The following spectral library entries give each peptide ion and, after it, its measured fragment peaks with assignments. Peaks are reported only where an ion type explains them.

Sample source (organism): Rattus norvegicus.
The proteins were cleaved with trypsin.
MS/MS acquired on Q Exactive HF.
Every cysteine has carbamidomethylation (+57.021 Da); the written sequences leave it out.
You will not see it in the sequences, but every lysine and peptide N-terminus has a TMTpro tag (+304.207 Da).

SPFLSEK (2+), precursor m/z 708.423
picco 120.081: 5 (imm F)
picco 305.214: 19 (cleaved tag)
picco 358.213: 2 (internal PFL)
picco 364.251: 7 (a1)
picco 392.246: 30 (b1)
picco 451.320: 32 (y1)
picco 580.363: 7 (y2)
picco 608.374: 4 (a3)
picco 636.368: 11 (b3)
picco 667.394: 20 (y3)
picco 721.456: 4 (a4)
picco 749.452: 13 (b4)
picco 780.478: 10 (y4)
picco 836.483: 5 (b5)
picco 927.546: 3 (y5)
picco 965.526: 7 (b6)
picco 1024.601: 34 (y6)
picco 1415.835: 100 (prec)
Probability: 99%

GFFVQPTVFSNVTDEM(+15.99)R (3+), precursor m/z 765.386
picco 120.081: 29 (imm F)
picco 171.113: 7 (internal PT-CO)
picco 175.119: 5 (y1)
picco 181.097: 17 (internal PT-H2O)
picco 199.108: 8 (internal PT)
picco 228.134: 4 (internal VQ)
picco 258.156: 5 (y2-CH4SO)
picco 280.166: 8 (internal PTV-H2O)
picco 298.176: 3 (internal PTV)
picco 305.215: 4 (cleaved tag)
picco 362.236: 5 (b1)
picco 387.199: 7 (y3-CH4SO)
picco 451.197: 4 (y3)
picco 481.309: 4 (a2)
picco 502.226: 3 (y4-CH4SO)
picco 509.305: 31 (b2)
picco 566.224: 3 (y4)
picco 603.274: 10 (y5-CH4SO)
picco 628.378: 13 (a3)
picco 656.373: 100 (b3)
picco 667.272: 12 (y5)
picco 702.342: 6 (y6-CH4SO)
picco 727.447: 10 (a4)
picco 755.441: 67 (b4)
picco 816.384: 10 (y7-CH4SO)
picco 855.505: 7 (a5)
picco 880.383: 6 (y7)
picco 883.500: 63 (b5)
picco 903.416: 23 (y8-CH4SO)
picco 967.416: 14 (y8)
picco 1050.486: 37 (y9-CH4SO)
picco 1063.585: 5 (b7-H2O)
picco 1081.602: 3 (b7)
picco 1114.484: 17 (y9)
picco 1149.552: 12 (y10-CH4SO)
picco 1213.552: 5 (y10)
picco 1250.602: 7 (y11-CH4SO)
picco 1347.655: 31 (y12-CH4SO)
picco 1411.653: 10 (y12)
Probability: 99%